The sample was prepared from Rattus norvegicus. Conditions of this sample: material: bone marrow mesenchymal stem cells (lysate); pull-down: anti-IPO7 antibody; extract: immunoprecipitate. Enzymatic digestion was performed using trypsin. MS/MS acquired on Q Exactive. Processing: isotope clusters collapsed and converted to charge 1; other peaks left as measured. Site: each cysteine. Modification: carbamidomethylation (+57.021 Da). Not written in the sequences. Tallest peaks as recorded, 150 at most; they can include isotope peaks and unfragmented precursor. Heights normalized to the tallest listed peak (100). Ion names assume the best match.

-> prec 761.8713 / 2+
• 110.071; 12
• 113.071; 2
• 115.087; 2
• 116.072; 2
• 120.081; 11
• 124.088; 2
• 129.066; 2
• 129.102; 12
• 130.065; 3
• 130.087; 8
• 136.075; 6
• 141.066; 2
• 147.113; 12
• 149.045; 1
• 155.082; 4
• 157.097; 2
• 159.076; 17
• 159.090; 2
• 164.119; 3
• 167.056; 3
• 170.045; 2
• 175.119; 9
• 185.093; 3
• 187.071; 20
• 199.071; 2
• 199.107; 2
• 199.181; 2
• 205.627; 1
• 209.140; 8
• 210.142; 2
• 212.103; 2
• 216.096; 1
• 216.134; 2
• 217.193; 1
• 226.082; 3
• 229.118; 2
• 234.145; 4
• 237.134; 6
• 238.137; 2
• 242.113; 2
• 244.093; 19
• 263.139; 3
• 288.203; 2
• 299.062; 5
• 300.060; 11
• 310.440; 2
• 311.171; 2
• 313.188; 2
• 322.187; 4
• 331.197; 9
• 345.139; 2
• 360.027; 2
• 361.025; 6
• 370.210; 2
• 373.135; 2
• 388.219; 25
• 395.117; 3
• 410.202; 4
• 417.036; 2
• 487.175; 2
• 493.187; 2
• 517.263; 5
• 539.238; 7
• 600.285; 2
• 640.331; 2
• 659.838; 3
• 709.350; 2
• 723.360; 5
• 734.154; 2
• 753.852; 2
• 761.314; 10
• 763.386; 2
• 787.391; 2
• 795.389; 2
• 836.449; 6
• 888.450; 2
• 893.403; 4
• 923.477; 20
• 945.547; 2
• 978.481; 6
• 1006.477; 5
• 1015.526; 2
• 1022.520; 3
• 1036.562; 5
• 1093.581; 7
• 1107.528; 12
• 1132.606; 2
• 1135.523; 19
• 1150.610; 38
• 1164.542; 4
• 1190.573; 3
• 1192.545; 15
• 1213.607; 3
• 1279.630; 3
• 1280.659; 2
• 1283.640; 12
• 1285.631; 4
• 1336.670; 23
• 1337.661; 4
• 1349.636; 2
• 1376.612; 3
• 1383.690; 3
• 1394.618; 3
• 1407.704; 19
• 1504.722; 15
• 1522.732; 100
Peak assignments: none made
Best match: unassigned
Measured neutral mass: 1521.728 Da